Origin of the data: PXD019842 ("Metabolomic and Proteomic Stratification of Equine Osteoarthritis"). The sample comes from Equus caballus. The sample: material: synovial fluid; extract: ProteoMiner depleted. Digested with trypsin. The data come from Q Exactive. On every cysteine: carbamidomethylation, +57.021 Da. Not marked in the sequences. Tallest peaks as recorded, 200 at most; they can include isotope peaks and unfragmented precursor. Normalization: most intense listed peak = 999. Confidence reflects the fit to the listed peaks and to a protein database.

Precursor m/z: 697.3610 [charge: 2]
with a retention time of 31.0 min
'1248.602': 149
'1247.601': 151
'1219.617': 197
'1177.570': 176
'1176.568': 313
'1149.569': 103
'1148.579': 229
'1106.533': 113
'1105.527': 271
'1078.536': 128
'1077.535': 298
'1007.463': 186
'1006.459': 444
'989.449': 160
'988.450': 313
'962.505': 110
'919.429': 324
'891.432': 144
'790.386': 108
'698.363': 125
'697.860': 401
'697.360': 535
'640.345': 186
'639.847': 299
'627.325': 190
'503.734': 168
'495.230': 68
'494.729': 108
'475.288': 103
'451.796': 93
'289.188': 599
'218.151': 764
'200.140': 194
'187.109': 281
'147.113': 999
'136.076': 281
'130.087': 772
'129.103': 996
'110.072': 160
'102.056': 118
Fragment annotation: 102.056 [imm(E)]; 129.103 [y1-H2O]; 130.087 [y1-NH3]; 136.076 [imm(Y)]; 147.113 [y1]; 187.109 [a2]; 200.140 [y2-H2O]; 218.151 [y2]; 289.188 [y3]; 475.288 [y5]; 494.729 [b8-H2O++]; 495.230 [b8-H2O++ M+1]; 503.734 [b8++]; 627.325 [b5]; 639.847 [y11++]; 640.345 [y11++ M+1]; 697.360 [p++]; 697.860 [p++ M+1]; 698.363 [p++ M+2]; 790.386 [b6]; 891.432 [a7]; 919.429 [b7]; 988.450 [b8-H2O]; 989.449 [b8-H2O M+1]; 1006.459 [b8]; 1007.463 [b8 M+1]; 1077.535 [a9]; 1078.536 [a9 M+1]; 1105.527 [b9]; 1106.533 [b9 M+1]; 1148.579 [a10]; 1176.568 [b10]; 1177.570 [b10 M+1]; 1219.617 [a11]; 1247.601 [b11]; 1248.602 [b11 M+1]
Suggested sequence: DVRQQYESVAAK
Reliability: 0.99
Modifications: none; Calculated mass: 1392.6997 Da; Error: +5.5 ppm; Share of listed intensity explained: 96%; Order not shown by the fragments: V2-Q5